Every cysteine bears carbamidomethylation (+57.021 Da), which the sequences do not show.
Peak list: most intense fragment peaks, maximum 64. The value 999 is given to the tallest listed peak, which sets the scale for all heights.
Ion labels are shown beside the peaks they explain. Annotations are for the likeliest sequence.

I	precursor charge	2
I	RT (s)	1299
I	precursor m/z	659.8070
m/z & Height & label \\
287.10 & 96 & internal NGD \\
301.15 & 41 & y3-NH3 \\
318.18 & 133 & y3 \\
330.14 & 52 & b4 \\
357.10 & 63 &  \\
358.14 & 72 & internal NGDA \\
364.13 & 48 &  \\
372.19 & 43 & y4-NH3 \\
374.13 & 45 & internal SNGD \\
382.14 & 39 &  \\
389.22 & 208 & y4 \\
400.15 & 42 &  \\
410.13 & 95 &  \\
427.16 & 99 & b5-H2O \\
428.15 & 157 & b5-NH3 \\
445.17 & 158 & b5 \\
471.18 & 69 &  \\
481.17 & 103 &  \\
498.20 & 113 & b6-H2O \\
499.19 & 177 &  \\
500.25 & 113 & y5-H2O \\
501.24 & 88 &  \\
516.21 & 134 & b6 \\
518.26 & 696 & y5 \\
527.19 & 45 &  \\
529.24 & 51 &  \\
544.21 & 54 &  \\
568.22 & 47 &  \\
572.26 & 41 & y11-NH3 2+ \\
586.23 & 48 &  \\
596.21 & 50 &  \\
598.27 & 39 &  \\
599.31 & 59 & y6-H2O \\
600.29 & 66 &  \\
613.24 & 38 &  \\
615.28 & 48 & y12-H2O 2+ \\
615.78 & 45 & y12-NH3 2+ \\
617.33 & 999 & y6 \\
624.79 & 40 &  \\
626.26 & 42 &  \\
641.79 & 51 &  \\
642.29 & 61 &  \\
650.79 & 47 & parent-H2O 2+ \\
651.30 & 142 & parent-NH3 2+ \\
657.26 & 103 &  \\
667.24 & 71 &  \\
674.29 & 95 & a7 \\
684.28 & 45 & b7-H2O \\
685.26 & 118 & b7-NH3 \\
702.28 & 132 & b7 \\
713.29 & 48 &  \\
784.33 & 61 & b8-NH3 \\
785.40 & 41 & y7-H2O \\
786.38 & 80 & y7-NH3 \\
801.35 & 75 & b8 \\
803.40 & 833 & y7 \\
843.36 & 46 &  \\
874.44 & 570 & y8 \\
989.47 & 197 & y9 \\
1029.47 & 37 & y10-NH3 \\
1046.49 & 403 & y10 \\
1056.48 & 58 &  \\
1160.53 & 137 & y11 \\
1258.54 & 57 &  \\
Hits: {"ASNGDAWVEANGK": 0.99}
Elemental formula: C55H83N17O21
Monoisotopic mass: 1317.5949 Da
Cleavages seen: 9 of 12
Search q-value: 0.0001
Precursor neutral mass: 1317.599 Da
Stretches of unproven order: A1-S2, N11-K13

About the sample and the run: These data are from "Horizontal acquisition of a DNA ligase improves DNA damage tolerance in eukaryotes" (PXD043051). Material from Adineta vaga was analysed. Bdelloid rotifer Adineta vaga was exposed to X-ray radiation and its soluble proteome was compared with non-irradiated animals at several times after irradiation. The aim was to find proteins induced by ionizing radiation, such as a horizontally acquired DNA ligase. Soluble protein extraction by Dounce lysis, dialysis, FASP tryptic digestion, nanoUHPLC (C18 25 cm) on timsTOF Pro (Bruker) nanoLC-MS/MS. Recorded for this sample: material: whole animal soluble protein extract. Proteins were subjected to digestion with trypsin. Acquired on timsTOF Pro.